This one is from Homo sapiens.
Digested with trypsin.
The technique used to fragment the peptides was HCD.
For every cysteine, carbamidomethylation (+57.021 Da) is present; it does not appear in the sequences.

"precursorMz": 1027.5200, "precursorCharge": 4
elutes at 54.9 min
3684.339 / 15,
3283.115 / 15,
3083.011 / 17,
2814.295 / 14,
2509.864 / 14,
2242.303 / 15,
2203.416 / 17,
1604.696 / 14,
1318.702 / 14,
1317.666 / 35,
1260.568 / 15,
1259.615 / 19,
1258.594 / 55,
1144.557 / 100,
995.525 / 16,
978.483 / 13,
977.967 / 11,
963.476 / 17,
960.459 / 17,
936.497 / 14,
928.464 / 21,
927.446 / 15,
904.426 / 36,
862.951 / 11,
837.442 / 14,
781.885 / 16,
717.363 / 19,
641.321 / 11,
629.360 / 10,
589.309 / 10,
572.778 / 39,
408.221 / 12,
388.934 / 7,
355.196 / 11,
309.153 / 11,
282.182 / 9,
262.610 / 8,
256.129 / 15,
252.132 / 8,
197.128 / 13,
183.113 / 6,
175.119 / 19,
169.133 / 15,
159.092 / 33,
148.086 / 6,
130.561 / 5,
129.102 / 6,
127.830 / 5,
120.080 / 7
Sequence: SAPVPVTTQNPPGAPPNVLWQTPLAWQNPSGWQNQTAR selected as M+1 - fair; alternatively SAPVPVTTQNPPGAPPNVLWQ[+0.9840]TPLAWQNPSGWQNQTAR - speculative
The 1 Da shift has two readings: isotope or deamidation.
Protein's organism: Homo sapiens
Precursor neutral mass: 4106.051 Da (M+1 peak)
Fragment assignments under the best match: 175.119 y1+ | 589.309 y5+ | 717.363 y6+ | 960.459 y8+ | 1144.557 y10+ | 572.778 y10++ | 1258.594 y11+ | 927.446 y16++ | 977.967 y17++ | 256.129 b3+ | 355.196 b4+ | 995.525 b10+ | 1317.666 b14+ | 978.483 b10-NH3+ | 169.133 internal PV-CO | 197.128 internal PV | 252.132 internal PPG | 282.182 internal PLA | 309.153 internal NPP | 408.221 internal PPNV | 641.321 internal PVTTQN | 159.092 Imm-W